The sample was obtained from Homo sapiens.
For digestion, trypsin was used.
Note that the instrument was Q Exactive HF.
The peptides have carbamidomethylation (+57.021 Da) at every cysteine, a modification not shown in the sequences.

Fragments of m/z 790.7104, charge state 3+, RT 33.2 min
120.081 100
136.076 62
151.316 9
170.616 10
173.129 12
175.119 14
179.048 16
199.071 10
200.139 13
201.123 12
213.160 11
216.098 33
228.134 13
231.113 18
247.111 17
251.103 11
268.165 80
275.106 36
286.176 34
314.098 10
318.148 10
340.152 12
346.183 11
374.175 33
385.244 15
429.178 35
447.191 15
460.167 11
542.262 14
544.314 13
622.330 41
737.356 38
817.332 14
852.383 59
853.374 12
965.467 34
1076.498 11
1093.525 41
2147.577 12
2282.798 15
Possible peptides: {"SQDESGAAAIFTVQLDDYLNGR": "90%"}
Mods: none
Elemental formula: C101H156N28O38
Mass error: -1.8 ppm
Intensity explained: 56%
Backbone bonds with an ion: 10 of 21
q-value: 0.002
Neutral mass: 2369.109 Da
Peptide ends: one end was not made by the enzyme
Residues the ladder does not order: S1-Q2, D3-E4, S5-A9, I10-V13, Y18-L19, N20-G21
Peak assignments: 175.119 -> y1, 346.183 -> y3, 622.330 -> y5, 737.356 -> y6, 852.383 -> y7, 965.467 -> y8, 1093.525 -> y9, 216.098 -> b2, 460.167 -> b4, 817.332 -> b9, 1076.498 -> y9-NH3, 199.071 -> b2-NH3, 314.098 -> b3-NH3, 173.129 -> int TV-CO, 200.139 -> int VQ-CO, 201.123 -> int TV, 228.134 -> int VQ, 120.081 -> imm F, 136.076 -> imm Y